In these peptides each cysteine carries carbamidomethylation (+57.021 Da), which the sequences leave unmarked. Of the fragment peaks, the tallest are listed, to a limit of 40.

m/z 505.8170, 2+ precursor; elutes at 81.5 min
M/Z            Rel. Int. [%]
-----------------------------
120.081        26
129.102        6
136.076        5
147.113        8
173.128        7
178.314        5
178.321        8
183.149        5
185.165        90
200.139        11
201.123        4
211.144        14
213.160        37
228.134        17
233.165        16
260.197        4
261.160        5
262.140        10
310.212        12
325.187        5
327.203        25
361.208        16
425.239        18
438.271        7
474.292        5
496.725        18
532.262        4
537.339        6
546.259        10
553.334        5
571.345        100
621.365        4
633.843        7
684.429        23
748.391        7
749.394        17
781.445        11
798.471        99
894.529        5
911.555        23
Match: VLNLPLVDK
ID confidence: confident
Error: +2.2 ppm; Matched intensity: 79%; Neutral mass: 1009.619 Da
Explained peaks: {"y1-H2O": 129.10, "y1": 147.11, "internal-LP-CO": 183.15, "a2": 185.17, "internal-LN-CO": 200.14, "internal-LP": 211.14, "b2": 213.16, "internal-LN": 228.13, "y2": 262.14, "internal-PLV": 310.21, "internal-NLP": 325.19, "b3": 327.20, "y3": 361.21, "internal-PLVD": 425.24, "internal-LNLP": 438.27, "y4": 474.29, "b5": 537.34, "y5-H2O": 553.33, "y5": 571.35, "y6": 684.43, "y7-NH3": 781.45, "y7": 798.47, "y8-NH3": 894.53, "y8": 911.56}

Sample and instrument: Experimental condition: organism: Homo sapiens; method: Orbitrap Fusion Lumos, trypsin digest, EThcD. Proteolysis was carried out with trypsin. Tandem mass spectra were obtained by HCD.